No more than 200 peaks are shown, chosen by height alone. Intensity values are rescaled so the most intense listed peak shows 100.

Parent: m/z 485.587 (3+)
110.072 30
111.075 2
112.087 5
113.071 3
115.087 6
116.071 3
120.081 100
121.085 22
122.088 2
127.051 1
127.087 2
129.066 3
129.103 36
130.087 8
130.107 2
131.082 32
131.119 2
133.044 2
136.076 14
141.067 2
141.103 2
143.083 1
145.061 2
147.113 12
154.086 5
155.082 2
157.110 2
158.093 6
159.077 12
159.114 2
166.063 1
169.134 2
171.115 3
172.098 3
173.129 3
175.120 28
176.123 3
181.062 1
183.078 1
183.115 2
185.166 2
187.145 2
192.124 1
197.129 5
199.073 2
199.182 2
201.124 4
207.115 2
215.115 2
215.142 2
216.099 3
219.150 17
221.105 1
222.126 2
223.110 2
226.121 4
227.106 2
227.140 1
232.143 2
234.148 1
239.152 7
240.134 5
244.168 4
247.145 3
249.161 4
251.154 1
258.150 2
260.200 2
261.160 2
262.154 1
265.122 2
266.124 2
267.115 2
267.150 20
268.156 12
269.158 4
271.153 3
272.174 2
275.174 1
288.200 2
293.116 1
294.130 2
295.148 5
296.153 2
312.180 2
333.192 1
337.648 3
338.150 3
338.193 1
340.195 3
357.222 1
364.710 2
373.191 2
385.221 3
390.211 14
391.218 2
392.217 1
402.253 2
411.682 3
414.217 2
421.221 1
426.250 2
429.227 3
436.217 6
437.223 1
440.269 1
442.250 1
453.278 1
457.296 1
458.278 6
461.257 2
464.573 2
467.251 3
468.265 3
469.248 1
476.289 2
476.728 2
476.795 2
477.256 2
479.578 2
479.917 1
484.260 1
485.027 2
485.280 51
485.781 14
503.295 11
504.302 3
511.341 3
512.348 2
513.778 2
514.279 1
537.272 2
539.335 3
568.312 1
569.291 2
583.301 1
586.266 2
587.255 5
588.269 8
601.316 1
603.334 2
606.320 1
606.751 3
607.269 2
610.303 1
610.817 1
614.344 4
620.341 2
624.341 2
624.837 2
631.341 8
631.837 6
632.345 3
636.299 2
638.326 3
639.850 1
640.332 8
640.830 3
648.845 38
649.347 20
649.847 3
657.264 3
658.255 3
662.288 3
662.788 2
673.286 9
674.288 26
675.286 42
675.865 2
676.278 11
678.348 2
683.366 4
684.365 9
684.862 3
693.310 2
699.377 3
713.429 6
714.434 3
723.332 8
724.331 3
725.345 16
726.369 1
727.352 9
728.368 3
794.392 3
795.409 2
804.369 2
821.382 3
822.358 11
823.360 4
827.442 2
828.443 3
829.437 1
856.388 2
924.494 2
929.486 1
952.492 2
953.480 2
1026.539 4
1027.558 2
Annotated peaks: 112.09 = imm. R-NH3; 131.08 = a2; 141.07 = b2-H2O; 157.11 = y1-H2O; 158.09 = y1-NH3; 159.08 = b2; 175.12 = y1; 176.12 = y1+i; 215.12 = b5²⁺; 216.10 = b3; 232.14 = y2; 271.15 = internal GGR; 333.19 = y3; 364.71 = y7²⁺; 373.19 = y4-NH3; 390.21 = y4; 429.23 = b5; 503.30 = y5; 504.30 = y5+i; 513.78 = y11²⁺; 514.28 = y11²⁺+i; 583.30 = b7; 620.34 = y13²⁺; 640.33 = y14-NH3²⁺; 640.83 = y14-NH3²⁺+i; 648.85 = y14²⁺; 649.35 = y14²⁺+i; 649.85 = y14²⁺+2i; 684.37 = y15²⁺; 684.86 = y15²⁺+i; 727.35 = b9; 929.49 = y10; 1026.54 = y11
Proposed peptide: SAGGRPGSGPQLGTGR
Posterior probability: 0.99
Formula: C58H99N23O21; Calculated monoisotopic mass: 1453.7386 Da; Share of listed intensity explained: 23%; Bonds covered: 12 of 15; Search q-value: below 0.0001; Source protein: PDZ domain-containing protein GIPC1 (GIPC1, O14908); Location: 225-240; Protein's organism: Homo sapiens; Precursor neutral mass: 1453.739 Da

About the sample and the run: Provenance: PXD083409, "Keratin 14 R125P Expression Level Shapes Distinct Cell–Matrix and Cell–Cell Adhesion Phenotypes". Taxon: Homo sapiens. Recorded for this sample: material: integrin adhesion complexes from keratinocytes; time: 72 h culture; extract: DTBP-crosslinked integrin adhesion complex isolation, in-gel trypsin digestion. The digest was prepared with trypsin. Tandem mass spectra were obtained on Q Exactive HF.